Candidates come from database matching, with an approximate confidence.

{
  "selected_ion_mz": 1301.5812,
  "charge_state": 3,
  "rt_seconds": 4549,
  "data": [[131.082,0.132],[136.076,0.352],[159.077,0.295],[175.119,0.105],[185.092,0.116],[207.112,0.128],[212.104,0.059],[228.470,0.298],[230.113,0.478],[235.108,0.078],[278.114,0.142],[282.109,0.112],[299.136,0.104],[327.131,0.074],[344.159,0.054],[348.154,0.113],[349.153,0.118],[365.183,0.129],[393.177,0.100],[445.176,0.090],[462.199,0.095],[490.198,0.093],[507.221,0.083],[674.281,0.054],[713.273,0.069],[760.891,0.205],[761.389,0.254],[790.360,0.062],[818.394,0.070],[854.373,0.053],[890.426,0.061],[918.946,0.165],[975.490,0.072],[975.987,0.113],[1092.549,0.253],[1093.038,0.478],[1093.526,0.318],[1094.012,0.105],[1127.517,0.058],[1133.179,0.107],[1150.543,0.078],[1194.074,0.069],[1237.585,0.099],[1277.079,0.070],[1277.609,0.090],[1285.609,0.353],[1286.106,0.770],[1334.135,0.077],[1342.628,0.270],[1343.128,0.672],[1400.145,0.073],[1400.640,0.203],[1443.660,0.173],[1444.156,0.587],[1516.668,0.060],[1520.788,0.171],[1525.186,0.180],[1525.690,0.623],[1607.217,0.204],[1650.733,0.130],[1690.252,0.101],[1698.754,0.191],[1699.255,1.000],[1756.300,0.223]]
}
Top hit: SAAYNPSYYSDNPSSDSFLGSGDLRTFGQSANGQWR (prob. 90%)
Modifications: none
Molecular formula: C169H240N48O60
Precursor mass error: +0.3 ppm
Intensity explained: 75%
Bond coverage: 17 of 35
Order not shown by the fragments: S1-A2, P6-Y8, P13-D16, S17-F18, S21-D23, L24-T26, F27-Q29, S30-W35
Assignments: {"a2": 131.082, "Y immonium": 136.076, "b2": 159.077, "y1": 175.119, "PS internal": 185.092, "AY-CO internal": 207.112, "b3-H2O": 212.104, "b3": 230.113, "AY internal": 235.108, "YN internal": 278.114, "NPS internal": 299.136, "DNP internal": 327.131, "GQSA internal": 344.159, "PSY internal": 348.154, "AYN internal": 349.153, "a4": 365.183, "b4": 393.177, "YNPS internal": 462.199, "b5-NH3": 490.198, "b5": 507.221, "b7-NH3": 674.281, "y13^2+": 760.891, "y13^2+ isotope": 761.389, "y7": 818.394, "b8": 854.373, "y16^2+": 890.426, "y17^2+": 918.946, "y18^2+": 975.490, "y18^2+ isotope": 975.987, "y20^2+": 1092.549, "y10": 1150.543, "y24-NH3^2+": 1277.079, "y24^2+": 1285.609, "y24^2+ isotope": 1286.106, "y25-NH3^2+": 1334.135, "y25^2+": 1342.628, "y25^2+ isotope": 1343.128, "y26^2+": 1400.145, "y26^2+ isotope": 1400.640, "y27^2+": 1443.660, "y28-NH3^2+": 1516.668, "y13": 1520.788, "y28^2+": 1525.186, "y28^2+ isotope": 1525.690, "y31-NH3^2+": 1690.252, "y31^2+": 1698.754, "b33-NH3^2+": 1699.255}

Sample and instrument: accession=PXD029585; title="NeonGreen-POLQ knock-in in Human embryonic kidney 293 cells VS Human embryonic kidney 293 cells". Sample: Homo sapiens. Sample conditions: strain: HEK-293T; material: nuclear extract; extract: mNeonGreen-Trap immunoprecipitation. Enzyme used for proteolysis: trypsin. Spectra were recorded on Orbitrap Exploris 480 using HCD fragmentation.